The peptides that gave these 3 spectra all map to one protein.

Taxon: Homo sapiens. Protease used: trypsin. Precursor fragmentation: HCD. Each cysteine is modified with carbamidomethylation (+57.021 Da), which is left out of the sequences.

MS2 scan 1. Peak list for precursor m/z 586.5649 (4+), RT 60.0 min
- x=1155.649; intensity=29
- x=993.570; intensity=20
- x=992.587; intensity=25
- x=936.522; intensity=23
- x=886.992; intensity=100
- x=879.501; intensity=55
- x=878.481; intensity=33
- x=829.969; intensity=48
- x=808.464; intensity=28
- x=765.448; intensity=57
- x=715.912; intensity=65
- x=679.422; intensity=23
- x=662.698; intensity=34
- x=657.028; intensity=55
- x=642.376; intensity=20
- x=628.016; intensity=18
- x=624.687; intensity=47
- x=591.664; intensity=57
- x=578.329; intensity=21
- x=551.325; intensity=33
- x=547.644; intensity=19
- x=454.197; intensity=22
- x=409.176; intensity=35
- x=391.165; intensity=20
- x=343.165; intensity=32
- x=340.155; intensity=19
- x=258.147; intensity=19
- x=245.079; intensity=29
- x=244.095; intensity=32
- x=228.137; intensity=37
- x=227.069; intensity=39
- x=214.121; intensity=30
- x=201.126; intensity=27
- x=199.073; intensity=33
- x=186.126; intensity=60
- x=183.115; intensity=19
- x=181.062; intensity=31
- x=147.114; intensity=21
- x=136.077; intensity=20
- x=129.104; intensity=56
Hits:
  EDLNVNEVFKYLAEKYLQK - very high
Peak labels:
- x=1155.649; intensity=29; assignment=y9
- x=993.570; intensity=20; assignment=?
- x=992.587; intensity=25; assignment=y8
- x=936.522; intensity=23; assignment=y15 2+
- x=886.992; intensity=100; assignment=y14 2+
- x=879.501; intensity=55; assignment=y7
- x=878.481; intensity=33; assignment=y14-NH3 2+
- x=829.969; intensity=48; assignment=y13 2+
- x=808.464; intensity=28; assignment=y6
- x=765.448; intensity=57; assignment=y12 2+
- x=715.912; intensity=65; assignment=y11 2+
- x=679.422; intensity=23; assignment=y5
- x=662.698; intensity=34; assignment=y16 3+
- x=657.028; intensity=55; assignment=?
- x=642.376; intensity=20; assignment=y10 2+
- x=628.016; intensity=18; assignment=?
- x=624.687; intensity=47; assignment=y15 3+
- x=591.664; intensity=57; assignment=y14 3+
- x=578.329; intensity=21; assignment=y9 2+
- x=551.325; intensity=33; assignment=y4
- x=547.644; intensity=19; assignment=?
- x=454.197; intensity=22; assignment=b4-H2O
- x=409.176; intensity=35; assignment=?
- x=391.165; intensity=20; assignment=?
- x=343.165; intensity=32; assignment=internal DLN
- x=340.155; intensity=19; assignment=b3-H2O
- x=258.147; intensity=19; assignment=y2-NH3
- x=245.079; intensity=29; assignment=b2
- x=244.095; intensity=32; assignment=internal NE
- x=228.137; intensity=37; assignment=internal LN
- x=227.069; intensity=39; assignment=b2-H2O
- x=214.121; intensity=30; assignment=internal NV
- x=201.126; intensity=27; assignment=?
- x=199.073; intensity=33; assignment=?
- x=186.126; intensity=60; assignment=internal NV-CO
- x=183.115; intensity=19; assignment=?
- x=181.062; intensity=31; assignment=?
- x=147.114; intensity=21; assignment=y1
- x=136.077; intensity=20; assignment=Y immonium
- x=129.104; intensity=56; assignment=y1-H2O

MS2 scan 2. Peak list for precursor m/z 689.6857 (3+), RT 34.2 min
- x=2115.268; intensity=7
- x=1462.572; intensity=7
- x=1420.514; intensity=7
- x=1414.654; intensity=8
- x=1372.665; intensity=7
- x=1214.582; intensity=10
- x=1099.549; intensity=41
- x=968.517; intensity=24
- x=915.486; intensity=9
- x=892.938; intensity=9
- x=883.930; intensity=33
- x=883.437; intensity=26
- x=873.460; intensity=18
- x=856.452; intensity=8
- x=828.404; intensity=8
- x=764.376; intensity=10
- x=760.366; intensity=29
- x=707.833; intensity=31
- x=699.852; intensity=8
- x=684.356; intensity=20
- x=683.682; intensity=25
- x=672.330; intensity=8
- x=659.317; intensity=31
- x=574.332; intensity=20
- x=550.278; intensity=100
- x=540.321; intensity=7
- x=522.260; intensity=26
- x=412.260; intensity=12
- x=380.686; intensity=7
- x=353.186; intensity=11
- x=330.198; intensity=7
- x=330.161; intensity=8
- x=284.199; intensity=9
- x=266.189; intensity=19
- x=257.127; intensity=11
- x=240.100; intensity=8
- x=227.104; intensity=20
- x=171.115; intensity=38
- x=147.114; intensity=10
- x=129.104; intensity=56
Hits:
  (+42.01)-LKQQIAEDPELTHSSSNK - very high
Peak labels:
- x=2115.268; intensity=7; assignment=?
- x=1462.572; intensity=7; assignment=?
- x=1420.514; intensity=7; assignment=?
- x=1414.654; intensity=8; assignment=y13
- x=1372.665; intensity=7; assignment=?
- x=1214.582; intensity=10; assignment=y11
- x=1099.549; intensity=41; assignment=y10
- x=968.517; intensity=24; assignment=b8
- x=915.486; intensity=9; assignment=?
- x=892.938; intensity=9; assignment=?
- x=883.930; intensity=33; assignment=y16-NH3 2+
- x=883.437; intensity=26; assignment=y16-H2O 2+
- x=873.460; intensity=18; assignment=y8
- x=856.452; intensity=8; assignment=?
- x=828.404; intensity=8; assignment=y15 2+
- x=764.376; intensity=10; assignment=y14 2+
- x=760.366; intensity=29; assignment=y7
- x=707.833; intensity=31; assignment=y13 2+
- x=699.852; intensity=8; assignment=?
- x=684.356; intensity=20; assignment=?
- x=683.682; intensity=25; assignment=p-H2O 3+
- x=672.330; intensity=8; assignment=?
- x=659.317; intensity=31; assignment=y6
- x=574.332; intensity=20; assignment=?
- x=550.278; intensity=100; assignment=y10 2+
- x=540.321; intensity=7; assignment=b4
- x=522.260; intensity=26; assignment=y5
- x=412.260; intensity=12; assignment=b3
- x=380.686; intensity=7; assignment=y7 2+
- x=353.186; intensity=11; assignment=?
- x=330.198; intensity=7; assignment=?
- x=330.161; intensity=8; assignment=y6 2+
- x=284.199; intensity=9; assignment=b2
- x=266.189; intensity=19; assignment=b2-H2O
- x=257.127; intensity=11; assignment=internal QQ
- x=240.100; intensity=8; assignment=?
- x=227.104; intensity=20; assignment=internal PE
- x=171.115; intensity=38; assignment=?
- x=147.114; intensity=10; assignment=y1
- x=129.104; intensity=56; assignment=y1-H2O

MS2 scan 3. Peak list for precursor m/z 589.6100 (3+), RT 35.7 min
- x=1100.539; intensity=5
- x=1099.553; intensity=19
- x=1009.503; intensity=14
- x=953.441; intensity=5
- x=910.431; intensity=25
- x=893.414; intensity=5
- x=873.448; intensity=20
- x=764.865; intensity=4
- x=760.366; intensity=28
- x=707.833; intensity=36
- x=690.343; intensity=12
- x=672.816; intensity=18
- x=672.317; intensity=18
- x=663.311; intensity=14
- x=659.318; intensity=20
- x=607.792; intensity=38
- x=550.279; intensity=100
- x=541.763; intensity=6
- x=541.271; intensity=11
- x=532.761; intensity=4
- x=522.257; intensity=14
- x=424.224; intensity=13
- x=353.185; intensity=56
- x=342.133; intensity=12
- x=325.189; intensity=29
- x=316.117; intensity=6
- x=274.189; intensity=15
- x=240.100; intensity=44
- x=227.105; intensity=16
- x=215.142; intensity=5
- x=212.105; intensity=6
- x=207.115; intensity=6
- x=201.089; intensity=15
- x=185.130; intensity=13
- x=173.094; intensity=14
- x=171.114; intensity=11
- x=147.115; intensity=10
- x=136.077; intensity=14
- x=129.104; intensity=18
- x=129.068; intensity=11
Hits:
  (-17.03)-QQIAEDPELTHSSSNK - high
Peak labels:
- x=1100.539; intensity=5; assignment=?
- x=1099.553; intensity=19; assignment=y10
- x=1009.503; intensity=14; assignment=?
- x=953.441; intensity=5; assignment=?
- x=910.431; intensity=25; assignment=?
- x=893.414; intensity=5; assignment=?
- x=873.448; intensity=20; assignment=y8
- x=764.865; intensity=4; assignment=?
- x=760.366; intensity=28; assignment=y7
- x=707.833; intensity=36; assignment=y13 2+
- x=690.343; intensity=12; assignment=?
- x=672.816; intensity=18; assignment=y12 2+ isotope
- x=672.317; intensity=18; assignment=y12 2+
- x=663.311; intensity=14; assignment=y12-H2O 2+
- x=659.318; intensity=20; assignment=y6
- x=607.792; intensity=38; assignment=y11 2+
- x=550.279; intensity=100; assignment=y10 2+
- x=541.763; intensity=6; assignment=y10-NH3 2+
- x=541.271; intensity=11; assignment=y10-H2O 2+
- x=532.761; intensity=4; assignment=?
- x=522.257; intensity=14; assignment=y5
- x=424.224; intensity=13; assignment=b4
- x=353.185; intensity=56; assignment=b3
- x=342.133; intensity=12; assignment=internal EDP
- x=325.189; intensity=29; assignment=a3
- x=316.117; intensity=6; assignment=internal AED
- x=274.189; intensity=15; assignment=?
- x=240.100; intensity=44; assignment=b2
- x=227.105; intensity=16; assignment=internal PE
- x=215.142; intensity=5; assignment=internal LT
- x=212.105; intensity=6; assignment=a2
- x=207.115; intensity=6; assignment=?
- x=201.089; intensity=15; assignment=internal AE
- x=185.130; intensity=13; assignment=internal IA
- x=173.094; intensity=14; assignment=internal AE-CO
- x=171.114; intensity=11; assignment=?
- x=147.115; intensity=10; assignment=y1
- x=136.077; intensity=14; assignment=?
- x=129.104; intensity=18; assignment=y1-H2O
- x=129.068; intensity=11; assignment=?

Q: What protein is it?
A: Ras-related protein Rab-23 (RAB23, Q9ULC3).

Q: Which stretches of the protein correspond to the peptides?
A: EDLNVNEVFKYLAEKYLQK (154-172), LKQQIAEDPELTHSSSNK (173-190), QQIAEDPELTHSSSNK (175-190).

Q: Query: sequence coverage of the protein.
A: Coverage by residue: 37 of 237 (16%).